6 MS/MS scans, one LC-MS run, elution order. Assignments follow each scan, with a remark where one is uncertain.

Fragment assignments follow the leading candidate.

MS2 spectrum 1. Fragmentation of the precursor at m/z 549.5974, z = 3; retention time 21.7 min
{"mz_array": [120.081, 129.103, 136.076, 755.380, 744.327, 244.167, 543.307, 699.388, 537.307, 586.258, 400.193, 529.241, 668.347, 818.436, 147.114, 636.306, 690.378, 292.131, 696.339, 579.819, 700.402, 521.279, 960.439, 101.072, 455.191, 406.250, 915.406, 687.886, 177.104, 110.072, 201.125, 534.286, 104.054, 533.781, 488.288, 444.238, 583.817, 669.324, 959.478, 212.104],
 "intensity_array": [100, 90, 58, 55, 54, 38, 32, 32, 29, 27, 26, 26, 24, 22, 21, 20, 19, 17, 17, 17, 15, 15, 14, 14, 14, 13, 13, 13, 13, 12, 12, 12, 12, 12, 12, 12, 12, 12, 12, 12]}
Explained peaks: immonium Q at 101.07 | immonium M at 104.05 | immonium F at 120.08 | y1-H2O at 129.10 | immonium Y at 136.08 | y1 at 147.11 | int(YQ) at 292.13 | b4 at 400.19 | b5 at 529.24 | y4 at 537.31 | b6 at 586.26 | y5 at 668.35 | b8 at 744.33 | y6 at 755.38 | y8 at 959.48
ID: RGDAEGTGFSMYQVK with an M+1 precursor, 99%
Formula: C70H108N20O24S; Intensity explained: 58%; Residues whose order the peaks leave open: R1-A4, Y12-V14

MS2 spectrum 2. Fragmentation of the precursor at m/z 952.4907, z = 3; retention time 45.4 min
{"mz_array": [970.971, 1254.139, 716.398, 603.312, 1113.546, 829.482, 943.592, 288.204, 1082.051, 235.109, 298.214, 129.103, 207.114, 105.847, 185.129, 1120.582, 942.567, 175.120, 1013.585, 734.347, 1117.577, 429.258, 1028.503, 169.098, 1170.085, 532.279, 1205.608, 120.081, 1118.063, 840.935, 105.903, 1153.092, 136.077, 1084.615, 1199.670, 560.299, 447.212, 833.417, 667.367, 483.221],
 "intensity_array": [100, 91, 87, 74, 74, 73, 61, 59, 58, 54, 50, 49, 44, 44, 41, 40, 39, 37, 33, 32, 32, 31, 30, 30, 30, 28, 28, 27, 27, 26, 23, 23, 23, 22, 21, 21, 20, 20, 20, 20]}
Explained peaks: immonium F at 120.08 | immonium Y at 136.08 | y1 at 175.12 | a2 at 207.11 | b2 at 235.11 | y7 at 734.35 | y8 at 833.42 | y16^2+ at 970.97 | y19^2+ at 1113.55 | y20^2+ at 1170.09 | y21^2+ at 1205.61
ID: SFLPALGIDPERFQYTWVSASEGQR with an M+1 precursor, 90%
Formula: C130H192N34O39; Intensity explained: 29%; Residues whose order the peaks leave open: S1-F2, L3-P4, G7-D9, P10-W17, S19-Q24

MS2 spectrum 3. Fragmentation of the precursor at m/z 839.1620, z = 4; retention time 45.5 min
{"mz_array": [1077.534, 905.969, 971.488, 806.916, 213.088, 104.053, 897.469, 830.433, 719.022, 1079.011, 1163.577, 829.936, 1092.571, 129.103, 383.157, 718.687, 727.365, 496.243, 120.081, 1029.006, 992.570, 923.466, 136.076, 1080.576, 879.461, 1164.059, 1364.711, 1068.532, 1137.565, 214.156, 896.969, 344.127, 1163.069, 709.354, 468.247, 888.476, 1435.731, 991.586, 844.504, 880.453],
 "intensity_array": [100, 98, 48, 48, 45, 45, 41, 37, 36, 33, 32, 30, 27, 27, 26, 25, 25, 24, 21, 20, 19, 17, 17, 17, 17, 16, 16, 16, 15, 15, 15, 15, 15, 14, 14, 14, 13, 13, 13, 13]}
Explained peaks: immonium M at 104.05 | y1-H2O at 129.10 | int(PD) at 213.09 | int(PDM) at 344.13 | b4-NH3 at 383.16 | b5-NH3 at 496.24 | b7-H2O at 709.35 | y19^3+ at 718.69 | y19^3+ isotope at 719.02 | b7 at 727.37 | y14^2+ at 806.92 | b9-H2O at 879.46 | b9-NH3 at 880.45 | y16-H2O^2+ at 896.97 | b9 at 897.47 | y16^2+ at 905.97 | y8 at 923.47 | y17^2+ at 971.49 | y18^2+ at 1029.01 | y19-H2O^2+ at 1068.53 | y19^2+ at 1077.53 | y10 at 1137.57 | y21^2+ at 1163.07 | y21^2+ isotope at 1163.58
ID: QGVDIVDLGMGNPDMPTPQHIVDKMVEASMK with an M+1 precursor, 85%; anything else, 15%
Formula: C142H234N38O47S4; Intensity explained: 71%; Residues whose order the peaks leave open: Q1-D7, L8-G9, G11-N12, P16-T17, P18-I21, V22-D23, K24-K31

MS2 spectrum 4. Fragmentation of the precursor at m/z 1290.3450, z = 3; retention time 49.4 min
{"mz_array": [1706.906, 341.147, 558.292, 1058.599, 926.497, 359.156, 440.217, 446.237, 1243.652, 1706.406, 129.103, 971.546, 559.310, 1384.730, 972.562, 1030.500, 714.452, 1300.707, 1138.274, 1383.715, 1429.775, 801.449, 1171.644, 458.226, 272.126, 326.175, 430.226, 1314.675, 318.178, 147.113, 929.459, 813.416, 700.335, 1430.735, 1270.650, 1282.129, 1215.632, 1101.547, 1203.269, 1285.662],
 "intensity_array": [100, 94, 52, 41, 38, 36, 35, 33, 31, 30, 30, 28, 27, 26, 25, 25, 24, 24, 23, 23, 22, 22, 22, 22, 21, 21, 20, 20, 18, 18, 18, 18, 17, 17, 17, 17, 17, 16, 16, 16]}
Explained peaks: y1-H2O at 129.10 | y1 at 147.11 | b3 at 272.13 | y3 at 318.18 | int(PVE) at 326.18 | b4-H2O at 341.15 | b4 at 359.16 | b5-H2O at 440.22 | y4 at 446.24 | b5 at 458.23 | y5 at 559.31 | int(PVEMDK) at 700.34 | y7 at 801.45 | y9 at 971.55 | y10 at 1058.60 | y22^2+ at 1243.65 | b12 at 1270.65 | y12 at 1300.71 | b13 at 1383.72 | b13 isotope at 1384.73 | y13 at 1429.78 | y30^2+ at 1706.41 | y30^2+ isotope at 1706.91
ID: GDVSVPVEMDKILPEKIQ(+0.98)EMSLEEISGIELIQGNK, 55%; GDVSVPVEMDKILPEKIQEMSLEEISGIELIQGNK with an M+1 precursor, 15%; GDVSVPVEMDKIIPEKIQEMSLEEISGIELIQGNK with an M+1 precursor, 15%

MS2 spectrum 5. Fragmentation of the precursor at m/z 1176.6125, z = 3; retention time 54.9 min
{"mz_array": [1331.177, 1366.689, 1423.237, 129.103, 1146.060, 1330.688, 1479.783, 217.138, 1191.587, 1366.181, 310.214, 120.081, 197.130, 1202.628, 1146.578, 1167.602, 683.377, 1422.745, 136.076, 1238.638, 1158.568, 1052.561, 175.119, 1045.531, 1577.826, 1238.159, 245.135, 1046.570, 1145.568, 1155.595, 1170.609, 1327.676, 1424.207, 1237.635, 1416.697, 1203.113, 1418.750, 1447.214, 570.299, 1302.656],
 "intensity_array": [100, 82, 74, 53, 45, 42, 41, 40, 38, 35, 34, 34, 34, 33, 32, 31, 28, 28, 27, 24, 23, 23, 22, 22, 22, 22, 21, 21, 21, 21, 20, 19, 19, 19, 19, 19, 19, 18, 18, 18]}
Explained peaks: y1 at 175.12 | int(PV) at 197.13 | a2 at 217.14 | b2 at 245.14 | int(PVI) at 310.21 | b5 at 570.30 | b6 at 683.38 | y22^2+ at 1146.06 | precursor-H2O^3+ at 1170.61 | y12 at 1191.59 | y23^2+ at 1202.63 | y25^2+ at 1302.66 | y26^2+ at 1331.18 | y27^2+ at 1366.69 | y14 at 1418.75 | b14-NH3 at 1422.75 | y28^2+ at 1423.24 | y29^2+ at 1479.78 | y31^2+ at 1577.83
ID: LMEPVILAGEALSN(+0.98)IDVDIDVKGGGIVSQMDATR, 50%; anything else, 50%

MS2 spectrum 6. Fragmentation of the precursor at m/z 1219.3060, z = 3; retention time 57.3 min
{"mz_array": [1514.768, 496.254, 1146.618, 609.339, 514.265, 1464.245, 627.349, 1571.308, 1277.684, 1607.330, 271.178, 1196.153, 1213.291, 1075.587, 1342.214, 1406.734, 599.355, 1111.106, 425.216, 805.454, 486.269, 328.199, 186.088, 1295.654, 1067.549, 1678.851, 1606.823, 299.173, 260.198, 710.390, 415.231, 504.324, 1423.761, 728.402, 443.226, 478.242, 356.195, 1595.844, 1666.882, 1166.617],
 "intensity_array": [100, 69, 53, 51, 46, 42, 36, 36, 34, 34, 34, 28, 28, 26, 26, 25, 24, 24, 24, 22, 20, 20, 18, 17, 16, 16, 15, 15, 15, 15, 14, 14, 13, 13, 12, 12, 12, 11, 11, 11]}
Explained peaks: b3 at 186.09 | y2 at 260.20 | a4 at 271.18 | b4 at 299.17 | a5 at 328.20 | b5 at 356.20 | a6 at 415.23 | b6-H2O at 425.22 | b6 at 443.23 | a7 at 486.27 | b7-H2O at 496.25 | y4 at 504.32 | b7 at 514.27 | a8 at 599.36 | b8-H2O at 609.34 | b8 at 627.35 | b9-H2O at 710.39 | b9 at 728.40 | y7 at 805.45 | y9 at 1067.55 | y20^2+ at 1075.59 | y21^2+ at 1111.11 | y22^2+ at 1146.62 | y10 at 1166.62 | y23^2+ at 1196.15 | precursor-NH3^3+ at 1213.29 | y24^2+ at 1277.68 | y11 at 1295.65 | y25^2+ at 1342.21 | y26^2+ at 1406.73 | y12 at 1423.76 | y27^2+ at 1464.25 | y28^2+ at 1514.77 | y29^2+ at 1571.31 | y14 at 1595.84 | y30^2+ at 1606.82 | y30^2+ isotope at 1607.33 | y15 at 1666.88 | y32^2+ at 1678.85
ID: GAGLGSAITDEEYVAAGAEILATAKEVFDTAEMIIK with an M+1 precursor, 99%
Formula: C161H260N38O56S; Intensity explained: 99%; Residues whose order the peaks leave open: G1-G3, G17-L21, T23-A24, F28-D29, T30-E32, M33-I34, I35-K36

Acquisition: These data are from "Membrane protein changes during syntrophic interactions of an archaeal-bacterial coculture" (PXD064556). Species listed for the study: Nitratidesulfovibrio vulgaris str. Hildenborough and Methanococcus maripaludis S2. The protease here was trypsin. For these measurements the instrument was Orbitrap Exploris 480 and fragmentation was done by HCD.